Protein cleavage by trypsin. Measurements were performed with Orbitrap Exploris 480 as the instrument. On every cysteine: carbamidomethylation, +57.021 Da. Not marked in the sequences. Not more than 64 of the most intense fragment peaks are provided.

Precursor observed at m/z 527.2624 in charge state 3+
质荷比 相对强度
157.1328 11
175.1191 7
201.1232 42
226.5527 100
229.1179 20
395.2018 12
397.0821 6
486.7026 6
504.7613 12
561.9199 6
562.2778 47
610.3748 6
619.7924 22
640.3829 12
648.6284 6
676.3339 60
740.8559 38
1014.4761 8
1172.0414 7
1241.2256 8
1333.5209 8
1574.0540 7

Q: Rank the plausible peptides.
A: VELDDRNETLGYR (0.99)

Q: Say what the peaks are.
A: {"y1": 175.1191, "y3": 395.2018, "y8^2+": 504.7613, "y9^2+": 562.2778, "y10^2+": 619.7924, "y11^2+": 676.3339, "y12^2+": 740.8559, "b2": 229.1179, "a2": 201.1232}

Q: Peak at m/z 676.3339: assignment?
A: The peak at m/z 676.3339 comes from y11^2+, that is, the last 11 residues (LDDRNETLGYR), charge 2+.

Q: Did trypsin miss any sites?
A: Count: 1. Location: after R6.

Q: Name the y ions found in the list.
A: y1, y3, y8, y9, y10, y11 and y12.

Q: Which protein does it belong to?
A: Threonine--tRNA ligase (thrS, A0A172T1V5, Fervidobacterium pennivorans), residues 571 to 583; it is shared, with other genes numbering 2.